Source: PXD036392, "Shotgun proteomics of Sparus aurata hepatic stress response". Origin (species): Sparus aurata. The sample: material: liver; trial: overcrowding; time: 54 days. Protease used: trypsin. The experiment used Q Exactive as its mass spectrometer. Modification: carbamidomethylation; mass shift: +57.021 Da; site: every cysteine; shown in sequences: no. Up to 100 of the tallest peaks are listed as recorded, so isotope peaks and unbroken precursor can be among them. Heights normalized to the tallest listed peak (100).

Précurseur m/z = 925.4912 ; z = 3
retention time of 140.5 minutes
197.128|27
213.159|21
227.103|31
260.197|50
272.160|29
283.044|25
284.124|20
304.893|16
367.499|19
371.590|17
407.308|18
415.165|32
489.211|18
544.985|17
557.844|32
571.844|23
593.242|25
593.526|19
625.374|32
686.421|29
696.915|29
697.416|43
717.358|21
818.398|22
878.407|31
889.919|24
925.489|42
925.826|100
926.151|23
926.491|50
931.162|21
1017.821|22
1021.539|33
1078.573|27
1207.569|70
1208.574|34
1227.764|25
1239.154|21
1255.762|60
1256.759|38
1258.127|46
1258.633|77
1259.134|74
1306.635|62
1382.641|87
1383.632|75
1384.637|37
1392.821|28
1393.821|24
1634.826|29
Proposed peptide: VLAAGGRPIIGHLHPEMYEIMNDIK
ID confidence: 90%
Modifications: none | Chemical formula: C124H200N34O34S2 | Monoisotopic mass: 2773.4408 Da | Mass error: +4.0 ppm | Intensity explained: 47% | Bonds covered: 7 of 24 | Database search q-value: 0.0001 | Protein match: Alanine--glyoxylate aminotransferase (AGXT, A0A671UVS9) | Organism: Sparus aurata | Observed mass: 2773.452 Da
Annotated peaks: b2 at 213.159, y2 at 260.197, b12^2 at 571.844, b7 at 625.374, b14^2 at 696.915, b14^2+i at 697.416, precursor^3 at 925.489, precursor^3+i at 925.826, b19^2 at 1021.539, a13 at 1227.764, b13 at 1255.762, b13+i at 1256.759, b23^2 at 1258.127, b23^2+i at 1258.633, b23^2+2i at 1259.134, y11 at 1382.641, b14 at 1392.821, b14+i at 1393.821